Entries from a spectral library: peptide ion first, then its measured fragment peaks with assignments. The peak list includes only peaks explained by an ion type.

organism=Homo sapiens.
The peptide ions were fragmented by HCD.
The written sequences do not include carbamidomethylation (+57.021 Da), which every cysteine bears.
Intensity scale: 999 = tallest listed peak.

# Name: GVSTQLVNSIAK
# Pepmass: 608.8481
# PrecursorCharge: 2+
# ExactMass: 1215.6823
m/z & rel_int & Ion \\
129.103 & 999 & a2 \\
147.113 & 148 & y1 \\
157.097 & 433 & b2 \\
161.092 & 78 & internal-ST-CO \\
171.077 & 123 & internal-ST-H2O \\
189.087 & 127 & internal-ST \\
200.139 & 47 & y2-H2O \\
218.151 & 359 & y2 \\
226.121 & 47 & b3-H2O \\
230.113 & 94 & internal-TQ \\
244.130 & 73 & b3 \\
327.168 & 252 & b4-H2O \\
418.268 & 100 & y4 \\
532.310 & 670 & y5 \\
631.378 & 746 & y6 \\
744.463 & 935 & y7 \\
872.525 & 407 & y8 \\
973.569 & 303 & y9 \\
1060.603 & 278 & y10 \\
Estimated confidence: 99%

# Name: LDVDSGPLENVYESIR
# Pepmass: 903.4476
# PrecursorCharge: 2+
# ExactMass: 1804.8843
m/z & rel_int & Ion \\
136.075 & 114 & Imm-Y \\
175.119 & 288 & y1 \\
187.107 & 59 & internal-DV-CO \\
201.122 & 154 & a2 \\
215.102 & 130 & internal-DV \\
229.117 & 428 & b2 \\
288.201 & 53 & y2 \\
302.132 & 49 & internal-VDS \\
310.173 & 66 & b3-H2O \\
328.185 & 69 & b3 \\
330.126 & 131 & internal-DVD \\
375.234 & 261 & y3 \\
443.210 & 166 & b4 \\
504.276 & 251 & y4 \\
530.245 & 64 & b5 \\
587.267 & 55 & b6 \\
610.318 & 349 & y10++ \\
667.338 & 657 & y5 \\
682.341 & 51 & y12++ \\
766.404 & 232 & y6 \\
780.384 & 69 & y14-H2O++ \\
863.425 & 42 & y7-NH3 \\
880.447 & 612 & y7 \\
991.473 & 53 & y8-H2O \\
1009.497 & 629 & y8 \\
1122.584 & 69 & y9 \\
1139.564 & 99 & b11 \\
1202.585 & 49 & y10-NH3 \\
1219.629 & 999 & y10 \\
1276.644 & 655 & y11 \\
1363.678 & 542 & y12 \\
1478.706 & 305 & y13 \\
Estimated confidence: 99%

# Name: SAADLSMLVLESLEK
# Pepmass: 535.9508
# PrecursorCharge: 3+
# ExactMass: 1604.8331
m/z & rel_int & Ion \\
129.102 & 137 & y1-H2O \\
130.086 & 102 & y1-NH3 \\
131.081 & 450 & a2 \\
147.112 & 143 & y1 \\
159.076 & 257 & b2 \\
173.128 & 93 & internal-LS-CO \\
185.164 & 307 & internal-LV-CO \\
201.123 & 154 & internal-LS \\
213.160 & 121 & internal-LV \\
215.139 & 120 & internal-LE-CO \\
219.080 & 47 & internal-SM \\
230.113 & 64 & b3 \\
243.133 & 214 & internal-LE \\
258.144 & 245 & y2-H2O \\
276.155 & 189 & y2 \\
298.139 & 82 & internal-DLS-H2O \\
300.155 & 43 & internal-ADL \\
312.154 & 183 & internal-LES-H2O \\
314.154 & 66 & internal-LSM-H2O \\
316.150 & 44 & internal-DLS \\
327.129 & 85 & b4-H2O \\
330.166 & 156 & internal-LES \\
332.164 & 67 & internal-LSM \\
345.139 & 134 & b4 \\
389.238 & 119 & y3 \\
440.210 & 72 & b5-H2O \\
459.210 & 46 & internal-ESLE \\
476.271 & 590 & y4 \\
587.304 & 180 & y5-H2O \\
605.313 & 618 & y5 \\
658.283 & 192 & b7-H2O \\
676.296 & 150 & b7 \\
718.396 & 999 & y6 \\
771.370 & 65 & b8-H2O \\
789.377 & 84 & b8 \\
817.464 & 430 & y7 \\
930.547 & 145 & y8 \\
Estimated confidence: 99%

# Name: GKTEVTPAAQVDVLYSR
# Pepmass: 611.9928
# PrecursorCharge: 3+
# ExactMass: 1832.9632
m/z & rel_int & Ion \\
136.076 & 48 & Imm-Y \\
158.092 & 40 & y1-NH3 \\
169.097 & 155 & b2-NH3 \\
175.119 & 134 & y1 \\
183.113 & 31 & internal-VT-H2O \\
186.123 & 40 & b2 \\
187.108 & 69 & internal-VD-CO \\
200.103 & 79 & internal-AQ \\
201.123 & 58 & internal-VT \\
215.103 & 60 & internal-VD \\
231.098 & 63 & internal-TE \\
240.133 & 77 & internal-PAA \\
262.151 & 156 & y2 \\
270.144 & 38 & b3-NH3 \\
314.173 & 39 & internal-VDV \\
368.193 & 80 & internal-PAAQ \\
408.187 & 42 & y3-NH3 \\
425.212 & 571 & y3 \\
428.232 & 41 & b9++ \\
487.287 & 51 & a5 \\
497.271 & 135 & b5-H2O \\
515.284 & 135 & b5 \\
538.298 & 537 & y4 \\
582.290 & 47 & internal-PAAQVD \\
598.320 & 158 & b6-H2O \\
616.331 & 152 & b6 \\
637.367 & 647 & y5 \\
752.393 & 999 & y6 \\
784.420 & 237 & b8 \\
851.458 & 394 & y7 \\
855.459 & 49 & b9 \\
962.497 & 78 & y8-NH3 \\
983.519 & 164 & b10 \\
Estimated confidence: 99%

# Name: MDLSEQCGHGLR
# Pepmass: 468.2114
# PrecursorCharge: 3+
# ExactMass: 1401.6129
m/z & rel_int & Ion \\
110.071 & 281 & Imm-H \\
133.043 & 229 & Imm-C(cam) \\
173.128 & 83 & internal-LS-CO \\
175.119 & 434 & y1 \\
183.113 & 78 & internal-LS-H2O \\
189.087 & 249 & internal-SE-CO \\
201.123 & 935 & internal-LS \\
217.082 & 236 & internal-SE \\
219.080 & 292 & a2 \\
229.118 & 220 & internal-DL \\
241.645 & 109 & y4++ \\
247.074 & 499 & b2 \\
288.203 & 97 & y2 \\
289.097 & 107 & internal-QC \\
298.140 & 110 & internal-DLS-H2O \\
316.149 & 79 & internal-DLS \\
345.140 & 112 & internal-SEQ \\
345.224 & 635 & y3 \\
350.171 & 111 & y6++ \\
360.158 & 95 & b3 \\
405.686 & 330 & y7-NH3++ \\
478.722 & 84 & y8++ \\
482.283 & 315 & y4 \\
513.235 & 99 & y9-H2O++ \\
513.727 & 84 & y9-NH3++ \\
522.238 & 394 & y9++ \\
539.304 & 710 & y5 \\
682.309 & 81 & y6-NH3 \\
699.335 & 999 & y6 \\
810.367 & 262 & y7-NH3 \\
827.394 & 557 & y7 \\
956.436 & 246 & y8 \\
1043.467 & 490 & y9 \\
Estimated confidence: 99%